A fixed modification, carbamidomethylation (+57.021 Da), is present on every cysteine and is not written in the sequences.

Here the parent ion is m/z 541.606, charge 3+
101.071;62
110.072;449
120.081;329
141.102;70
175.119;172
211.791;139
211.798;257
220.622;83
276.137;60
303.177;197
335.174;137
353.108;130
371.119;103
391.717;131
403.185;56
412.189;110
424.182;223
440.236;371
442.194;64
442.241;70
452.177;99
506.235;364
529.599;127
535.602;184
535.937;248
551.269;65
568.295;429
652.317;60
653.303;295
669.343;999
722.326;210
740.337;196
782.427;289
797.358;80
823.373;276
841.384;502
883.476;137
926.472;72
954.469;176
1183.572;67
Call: RFSDFSTLTQHQR
Reliability: very strong
Mods: none | Chemical formula: C70H107N23O22 | Calculated mass: 1621.7961 Da | Matched intensity: 83% | Cleavages seen: 9 of 12 | Organism: Homo sapiens | Order not fixed by the main ion series: R1-D4
Fragment matches:
101.071;62 imm. Q
110.072;449 imm. H
120.081;329 imm. F
141.102;70 unknown
175.119;172 y1
211.791;139 unknown
211.798;257 unknown
220.622;83 y3++
276.137;60 y4-NH3++
303.177;197 y2
335.174;137 y5++
353.108;130 unknown
371.119;103 unknown
391.717;131 y6++
403.185;56 unknown
412.189;110 b7-H2O++
424.182;223 unknown
440.236;371 y3
442.194;64 unknown
442.241;70 y7++
452.177;99 unknown
506.235;364 b4
529.599;127 unknown
535.602;184 precursor-H2O+++
535.937;248 precursor-H2O+++ iso1
551.269;65 y4-NH3
568.295;429 y4
652.317;60 y5-NH3
653.303;295 b5
669.343;999 y5
722.326;210 b6-H2O
740.337;196 b6
782.427;289 y6
797.358;80 unknown
823.373;276 b7-H2O
841.384;502 b7
883.476;137 y7
926.472;72 a8
954.469;176 b8
1183.572;67 b10

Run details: Taxonomy: Homo sapiens. Recorded for this sample: strain: U2OS; material: cells; extract: SUMO-modified peptides enriched; method: Q Exactive HF, fractionated; fraction: fraction 6. The digestion used trypsin. Fragmentation by HCD.